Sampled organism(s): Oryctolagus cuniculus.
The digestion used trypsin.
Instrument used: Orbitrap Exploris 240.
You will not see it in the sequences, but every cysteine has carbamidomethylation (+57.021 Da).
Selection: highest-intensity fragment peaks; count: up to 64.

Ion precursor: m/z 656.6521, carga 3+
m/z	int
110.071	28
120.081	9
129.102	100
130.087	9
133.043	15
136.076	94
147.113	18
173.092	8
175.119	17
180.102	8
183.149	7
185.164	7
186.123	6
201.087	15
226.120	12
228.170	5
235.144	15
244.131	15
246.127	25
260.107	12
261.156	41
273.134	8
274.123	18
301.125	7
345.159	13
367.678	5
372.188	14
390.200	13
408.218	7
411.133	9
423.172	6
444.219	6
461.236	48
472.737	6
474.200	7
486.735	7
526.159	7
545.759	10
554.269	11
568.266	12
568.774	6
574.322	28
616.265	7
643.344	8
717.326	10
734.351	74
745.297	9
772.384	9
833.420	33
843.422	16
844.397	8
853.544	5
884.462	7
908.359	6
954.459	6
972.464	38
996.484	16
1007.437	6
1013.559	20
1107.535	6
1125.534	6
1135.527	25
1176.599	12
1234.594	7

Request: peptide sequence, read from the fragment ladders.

A neutral mass of 1966.934 Da follows from the precursor at m/z 656.6521 with charge 3+.

For the y series, read from the C-terminus and start from water plus a proton (19.018):
y1 147.113: +128.095 = K
y2 261.156: +114.043 = N
y3 390.200: +129.044 = E
y4 461.236: +71.036 = A
y5 574.322: +113.086 = L/I
y6 734.351: +160.029 = C(+57.02)
y7 833.420: +99.069 = V
y8 996.484: +163.064 = Y
y9 1125.534: +129.050 = E
MH+ - last y ion: 842.41 = an open gap

With a proton (1.007) as the starting point, the b ladder from the N-terminus reads:
b2 228.170: +227.163 = a gap, perhaps K + V
b? 643.344: +415.174 = an open gap
b? 772.384: +129.040 = E
b? 843.422: +71.038 = A
b? 972.464: +129.042 = E
b? 1135.527: +163.063 = Y
b? 1234.594: +99.067 = V

The steps fix [227.163 Da][415.174 Da]EAEYVCLAENK, where a mass stands for residues that they leave open. Read L as L or I.

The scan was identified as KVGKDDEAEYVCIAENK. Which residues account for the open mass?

Gap 227.163 -> KV (227.163)
Gap 415.174 -> GKDD (415.170)
Its calculated mass is 1966.931 Da, and the precursor gives 1966.934.

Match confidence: 99%
Fragment annotation: y1-H2O = 129.102, y1-NH3 = 130.087, imm. C(cam) = 133.043, imm. Y = 136.076, y1 = 147.113, int(EA-CO) = 173.092, int(GK) = 186.123, int(EA) = 201.087, b2 = 228.170, y2-NH3 = 244.131, int(CI-CO) = 246.127, int(VC) = 260.107, y2 = 261.156, int(CI) = 274.123, int(CIA) = 345.159, y6^2 = 367.678, y3-H2O = 372.188, y3 = 390.200, int(YVC) = 423.172, y4 = 461.236, int(CIAE) = 474.200, b9^2 = 486.735, b10^2 = 568.266, y5 = 574.322, b6 = 643.344, y6-NH3 = 717.326, y6 = 734.351, b7 = 772.384, y7 = 833.420, b8 = 843.422, b9-H2O = 954.459, b9 = 972.464, y8 = 996.484, a10 = 1107.535, y9 = 1125.534, b10 = 1135.527, b11 = 1234.594